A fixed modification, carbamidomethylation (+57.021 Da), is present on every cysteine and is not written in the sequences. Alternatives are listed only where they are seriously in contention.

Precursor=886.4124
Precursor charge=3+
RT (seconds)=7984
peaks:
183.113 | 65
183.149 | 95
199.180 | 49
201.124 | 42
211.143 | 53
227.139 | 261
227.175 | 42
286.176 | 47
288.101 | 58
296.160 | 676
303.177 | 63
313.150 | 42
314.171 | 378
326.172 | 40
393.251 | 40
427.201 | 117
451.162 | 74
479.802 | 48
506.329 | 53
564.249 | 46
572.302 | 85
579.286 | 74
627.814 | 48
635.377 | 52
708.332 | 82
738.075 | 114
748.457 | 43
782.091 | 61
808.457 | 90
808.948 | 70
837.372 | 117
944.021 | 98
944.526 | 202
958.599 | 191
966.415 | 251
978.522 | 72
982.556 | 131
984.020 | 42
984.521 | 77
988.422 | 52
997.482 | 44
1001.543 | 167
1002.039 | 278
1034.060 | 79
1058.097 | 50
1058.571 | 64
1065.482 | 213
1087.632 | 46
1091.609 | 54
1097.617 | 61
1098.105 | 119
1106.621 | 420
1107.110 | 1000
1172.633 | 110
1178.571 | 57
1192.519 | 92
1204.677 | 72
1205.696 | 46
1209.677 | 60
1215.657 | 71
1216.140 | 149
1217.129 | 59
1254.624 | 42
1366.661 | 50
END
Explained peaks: 303.177 -> y2 +QR | 579.286 -> y4 +FE | 708.332 -> y5 +E | 837.372 -> y6 +E | 966.415 -> y7 +E | 1065.482 -> y8 +V | 1178.571 -> y9 +L | 227.175 -> b2 +LL | 988.422 -> b8 | 1192.519 -> b10 +FG | 199.180 -> a2
Top hit: LLEEMDQEFGVSTLVEEEFEQR
Confidence: 90%
Calculated monoisotopic mass: 2656.2214 Da
Precursor mass error: -2.3 ppm
Cleavages seen: 10 of 21
Order not fixed by the main ion series: E3-E8, F9-G10, V11-T13, F19-E20, Q21-R22

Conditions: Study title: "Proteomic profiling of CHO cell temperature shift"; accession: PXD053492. Source organism: Cricetulus griseus. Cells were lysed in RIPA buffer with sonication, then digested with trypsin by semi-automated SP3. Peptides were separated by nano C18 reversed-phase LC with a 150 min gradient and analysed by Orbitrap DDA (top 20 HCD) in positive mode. Sample details: strain: CHO-K1 (monoclonal antibody producing); material: cells; medium: SFM-II; treatment: 37 °C (no shift). Enzymatic digestion was performed using trypsin. The peptide ions were fragmented by HCD; the mass spectrometer was Orbitrap Eclipse.